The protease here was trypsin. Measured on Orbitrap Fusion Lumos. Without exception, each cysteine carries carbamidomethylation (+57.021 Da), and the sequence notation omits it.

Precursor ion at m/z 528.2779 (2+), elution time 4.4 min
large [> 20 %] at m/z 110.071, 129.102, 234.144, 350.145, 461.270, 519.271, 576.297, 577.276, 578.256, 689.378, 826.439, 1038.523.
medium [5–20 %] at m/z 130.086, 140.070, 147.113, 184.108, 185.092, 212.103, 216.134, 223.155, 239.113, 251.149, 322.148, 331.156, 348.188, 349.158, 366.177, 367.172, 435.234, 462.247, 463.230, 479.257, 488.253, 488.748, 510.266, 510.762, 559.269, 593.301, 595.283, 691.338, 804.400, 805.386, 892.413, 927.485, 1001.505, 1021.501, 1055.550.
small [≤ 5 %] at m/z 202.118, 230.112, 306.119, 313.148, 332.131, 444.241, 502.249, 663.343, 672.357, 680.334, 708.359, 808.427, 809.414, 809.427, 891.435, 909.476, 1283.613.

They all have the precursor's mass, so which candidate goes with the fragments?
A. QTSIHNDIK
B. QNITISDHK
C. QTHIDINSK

Answer: C
Matched b and y ions stand at 4 for A, 2 for B and 12 for C.

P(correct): 0.99
Peak assignments:
  110.071 immonium H
  129.102 y1-H2O
  130.086 y1-NH3
  147.113 y1
  202.118 a2
  212.103 b2-H2O
  216.134 y2-H2O
  223.155 int(HI-CO)
  230.112 b2
  234.144 y2
  239.113 int(TH)
  251.149 int(HI)
  331.156 y3-NH3
  348.188 y3
  349.158 b3-H2O
  350.145 b3-NH3
  366.177 int(HID)
  367.172 b3
  444.241 y4-NH3
  461.270 y4
  462.247 b4-H2O
  463.230 b4-NH3
  479.257 int(HIDI)
  519.271 prec-H2O^2+
  559.269 y5-NH3
  576.297 y5
  577.276 b5-H2O
  578.256 b5-NH3
  595.283 b5
  672.357 y6-NH3
  689.378 y6
  691.338 b6-NH3
  708.359 b6
  804.400 b7-H2O
  805.386 b7-NH3
  808.427 y7-H2O
  809.414 y7-NH3
  826.439 y7
  891.435 b8-H2O
  892.413 b8-NH3
  909.476 y8-H2O
  927.485 y8
  1055.550 prec